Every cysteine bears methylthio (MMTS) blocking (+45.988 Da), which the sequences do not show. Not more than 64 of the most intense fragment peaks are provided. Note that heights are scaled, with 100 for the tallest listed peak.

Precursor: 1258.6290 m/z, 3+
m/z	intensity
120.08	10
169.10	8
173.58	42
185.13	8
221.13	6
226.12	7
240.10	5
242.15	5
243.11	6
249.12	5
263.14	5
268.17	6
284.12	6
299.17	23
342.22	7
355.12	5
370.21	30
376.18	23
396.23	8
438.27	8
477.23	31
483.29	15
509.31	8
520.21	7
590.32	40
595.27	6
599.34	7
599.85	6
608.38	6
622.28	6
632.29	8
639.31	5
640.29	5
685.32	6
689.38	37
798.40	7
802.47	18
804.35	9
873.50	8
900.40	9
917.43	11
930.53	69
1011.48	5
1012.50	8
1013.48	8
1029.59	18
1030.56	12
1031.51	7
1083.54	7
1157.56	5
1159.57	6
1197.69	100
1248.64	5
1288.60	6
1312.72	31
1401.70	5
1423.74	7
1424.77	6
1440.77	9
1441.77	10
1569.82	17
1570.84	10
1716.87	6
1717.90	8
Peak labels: 376.18 y4; 477.23 y5 +T; 590.32 y6 +L; 689.38 y7 +V; 802.47 y8 +I; 873.50 y9 +A; 930.53 y10 +G; 1029.59 y11 +V; 1197.69 y13 +PA; 599.34 y13^2+; 1312.72 y14 +D; 1440.77 y15 +Q; 1569.82 y16 +E; 1716.87 y17 +F; 185.13 b2 +AL; 299.17 b3 +N; 370.21 b4 +A; 483.29 b5 +L; 632.29 b6 +C; 804.35 b8 +N[+0.9840]G; 917.43 b9 +L; 1159.57 b11 +IE; 1288.60 b12 +E; 1401.70 b13 +L; 1423.74 y15-17; 900.40 b9-17; 1012.50 b10-18; 1013.48 b10-17; 342.22 a4; 169.10 int(PA); 221.13 int(TF-28); 242.15 int(GAI); 243.11 int(NQ); 249.12 int(TF); 268.17 int(PAV); 284.12 int(DPA); 396.23 int(PAVGA); 509.31 int(PAVGAI); 120.08 Imm-F; 1441.77 y15 13C
Suggested sequence: ALNALCN[+0.9840]GLIEELNQALETFEQDPAVGAIVLTGGDK
Assignment confidence: high, 95%
Mods: deamidation on N7
Elemental formula: C163H265N41O57S2
Calculated monoisotopic mass: 3772.8539 Da
Precursor mass error: +3.0 ppm
Backbone bonds with an ion: 23 of 35
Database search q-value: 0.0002
Residues the ladder does not order: A1-L2, N7-G8, I10-E11, N14-T19, P24-A25, G33-K36

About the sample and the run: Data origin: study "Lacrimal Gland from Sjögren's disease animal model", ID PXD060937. The sample originates from Mus musculus. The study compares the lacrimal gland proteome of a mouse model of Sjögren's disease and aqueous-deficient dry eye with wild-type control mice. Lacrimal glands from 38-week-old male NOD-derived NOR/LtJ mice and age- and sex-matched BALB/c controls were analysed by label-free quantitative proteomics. The sample: material: lacrimal gland; strain: NOR/LtJ (NOD-derived); health: Sjögren's disease model (dry eye); time: 38 weeks of age; extract: urea lysate, S-Trap tryptic digest. Proteolytic enzyme: trypsin. Instrument: Orbitrap Fusion ETD, HCD.